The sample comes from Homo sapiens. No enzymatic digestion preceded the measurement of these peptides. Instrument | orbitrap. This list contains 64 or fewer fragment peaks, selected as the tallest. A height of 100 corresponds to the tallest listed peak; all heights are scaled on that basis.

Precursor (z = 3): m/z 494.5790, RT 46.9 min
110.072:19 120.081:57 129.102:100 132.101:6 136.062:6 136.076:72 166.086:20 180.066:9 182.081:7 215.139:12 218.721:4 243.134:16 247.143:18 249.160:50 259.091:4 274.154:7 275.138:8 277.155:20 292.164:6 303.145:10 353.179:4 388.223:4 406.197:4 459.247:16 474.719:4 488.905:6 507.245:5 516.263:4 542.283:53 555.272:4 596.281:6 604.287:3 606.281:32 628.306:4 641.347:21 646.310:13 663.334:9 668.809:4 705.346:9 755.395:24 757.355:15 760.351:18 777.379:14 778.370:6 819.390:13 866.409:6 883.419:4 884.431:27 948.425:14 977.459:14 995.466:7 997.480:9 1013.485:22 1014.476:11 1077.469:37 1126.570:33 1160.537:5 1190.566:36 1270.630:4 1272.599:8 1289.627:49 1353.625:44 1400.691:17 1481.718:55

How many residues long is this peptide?
Its length is 11 residues.

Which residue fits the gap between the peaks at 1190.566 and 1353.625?
Peak-to-peak difference 163.059; matches tyrosine (Y), residue mass 163.063.

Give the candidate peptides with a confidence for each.
KYLEENVM[Oxidation]RHF
Reliability: 99%

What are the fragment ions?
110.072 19 Imm-H
120.081 57 Imm-F
129.102 100 none
132.101 6 none
136.062 6 none
136.076 72 Imm-Y
166.086 20 y(1)
180.066 9 none
182.081 7 none
215.139 12 internal LE-CO
218.721 4 none
243.134 16 internal LE
247.143 18 none
249.160 50 internal YL-CO
259.091 4 internal EE
274.154 7 b(2)-H2O
275.138 8 b(2)-NH3
277.155 20 internal YL
292.164 6 b(2)
303.145 10 y(2)
353.179 4 y(5)(2+)
388.223 4 b(3)-NH3
406.197 4 internal YLE
459.247 16 y(3)
474.719 4 y(7)(2+)
488.905 6 precursor-NH3(3+)
507.245 5 none
516.263 4 none
542.283 53 y(4)-CH4SO
555.272 4 none
596.281 6 none
604.287 3 none
606.281 32 y(4)
628.306 4 none
641.347 21 y(5)-CH4SO
646.310 13 b(5)-NH3
663.334 9 b(5)
668.809 4 y(10)-NH3(2+)
705.346 9 y(5)
755.395 24 y(6)-CH4SO
757.355 15 none
760.351 18 b(6)-NH3
777.379 14 b(6)
778.370 6 none
819.390 13 y(6)
866.409 6 none
883.419 4 none
884.431 27 y(7)-CH4SO
948.425 14 y(7)
977.459 14 none
995.466 7 none
997.480 9 none
1013.485 22 y(8)-CH4SO
1014.476 11 none
1077.469 37 y(8)
1126.570 33 y(9)-CH4SO
1160.537 5 none
1190.566 36 y(9)
1270.630 4 none
1272.599 8 none
1289.627 49 y(10)-CH4SO
1353.625 44 y(10)
1400.691 17 none
1481.718 55 precursor

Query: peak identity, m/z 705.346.
m/z 705.346 = y(5); the last 5 residues (VMRHF), charge 1+.

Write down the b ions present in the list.
b2, b5 and b6.

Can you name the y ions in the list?
y1, y2, y3, y4, y5, y6, y7, y8, y9 and y10.

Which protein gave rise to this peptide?
Angiomotin (AMOT, Q4VCS5), residues 684 to 694.